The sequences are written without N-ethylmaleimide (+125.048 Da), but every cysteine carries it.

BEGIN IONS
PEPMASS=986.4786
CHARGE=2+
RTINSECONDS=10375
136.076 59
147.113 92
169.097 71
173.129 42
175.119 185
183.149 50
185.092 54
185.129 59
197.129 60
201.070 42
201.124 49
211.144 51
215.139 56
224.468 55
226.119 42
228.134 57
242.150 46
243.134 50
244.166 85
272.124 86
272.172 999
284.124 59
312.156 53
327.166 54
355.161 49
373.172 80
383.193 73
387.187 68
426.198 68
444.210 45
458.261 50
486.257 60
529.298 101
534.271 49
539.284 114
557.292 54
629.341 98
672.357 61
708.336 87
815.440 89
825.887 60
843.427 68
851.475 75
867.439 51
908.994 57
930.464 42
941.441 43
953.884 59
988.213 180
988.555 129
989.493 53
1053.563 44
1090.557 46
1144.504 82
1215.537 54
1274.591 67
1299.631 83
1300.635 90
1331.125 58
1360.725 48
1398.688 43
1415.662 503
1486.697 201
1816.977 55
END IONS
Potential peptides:
  LTN[+0.9840]GVAPCSSTPAIFDPR (prob. 0.98)
Mods: deamidation on N3; Calculated monoisotopic mass: 1970.9408 Da; Precursor error: +0.9 ppm; Matched intensity: 56%; Bonds covered: 9 of 17; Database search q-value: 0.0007; Residues the ladder does not order: L1-T2, N3-G4, P7-C8, S9-T11, P12-I14, F15-D16
Peak assignments: int(AP) = 169.097, y1 = 175.119, int(AI) = 185.129, b2-H2O = 197.129, b2 = 215.139, int(GVA) = 228.134, int(N[+0.9840]GV) = 272.124, y2 = 272.172, b3-H2O = 312.156, int(TN[+0.9840]GV) = 373.172, b4 = 387.187, a5 = 458.261, b5 = 486.257, a6 = 529.298, y4 = 534.271, b6-H2O = 539.284, b6 = 557.292, y5-H2O = 629.341, y12++ = 708.336, y7 = 815.440, y10 = 1090.557, y12 = 1415.662, y13 = 1486.697

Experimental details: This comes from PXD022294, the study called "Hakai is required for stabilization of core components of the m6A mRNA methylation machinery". The sample derives from Drosophila melanogaster. Sample details: strain: S2R+; material: cells; genotype: control knockdown (lacZ dsRNA). The digestion used trypsin. MS/MS on Q Exactive Plus, fragmentation by HCD.